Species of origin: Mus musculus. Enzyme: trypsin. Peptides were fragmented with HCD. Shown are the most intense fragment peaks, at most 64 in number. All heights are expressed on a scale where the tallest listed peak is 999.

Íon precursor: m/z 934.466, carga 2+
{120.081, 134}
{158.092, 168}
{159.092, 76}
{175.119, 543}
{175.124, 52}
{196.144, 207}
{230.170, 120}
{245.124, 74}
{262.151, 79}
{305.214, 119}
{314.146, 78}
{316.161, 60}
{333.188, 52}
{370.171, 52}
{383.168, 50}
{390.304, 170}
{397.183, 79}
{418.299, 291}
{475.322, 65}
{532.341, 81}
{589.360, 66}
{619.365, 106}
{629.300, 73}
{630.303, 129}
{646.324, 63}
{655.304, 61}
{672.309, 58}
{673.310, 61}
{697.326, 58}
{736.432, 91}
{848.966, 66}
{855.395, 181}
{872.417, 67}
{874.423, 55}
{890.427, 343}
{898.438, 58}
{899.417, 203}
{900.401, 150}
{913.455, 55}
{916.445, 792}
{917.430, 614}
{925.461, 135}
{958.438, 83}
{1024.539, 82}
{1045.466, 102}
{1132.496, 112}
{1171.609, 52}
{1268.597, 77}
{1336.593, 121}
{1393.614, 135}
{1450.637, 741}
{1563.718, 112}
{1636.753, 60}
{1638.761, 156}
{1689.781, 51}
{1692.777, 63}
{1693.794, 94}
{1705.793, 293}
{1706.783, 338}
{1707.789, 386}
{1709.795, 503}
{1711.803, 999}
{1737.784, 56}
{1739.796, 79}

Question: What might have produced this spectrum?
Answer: [TMTpro]-LGGGFSSGGFSGGSFSR
Confidence in the match: secure

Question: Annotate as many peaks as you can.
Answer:
y16	1450.637
y1	175.119
b1	418.299
a1	390.304
y1-NH3	158.092
precursor-H2O 2+	925.461
y15	1393.614
imm. F	120.081
y14	1336.593
tag ion	305.214
y12	1132.496
y11	1045.466
b5	736.432
y10	958.438
b9	1024.539
b3	532.341
y2	262.151
y2-NH3	245.124
b4	589.360
b2	475.322
y7	697.326
b10	1171.609

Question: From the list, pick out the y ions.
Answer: y1, y2, y7, y10, y11, y12, y14, y15 and y16.

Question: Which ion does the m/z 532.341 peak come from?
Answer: The peak at m/z 532.341 is assigned to b3, which represents the first 3 residues (LGG), charge 1+.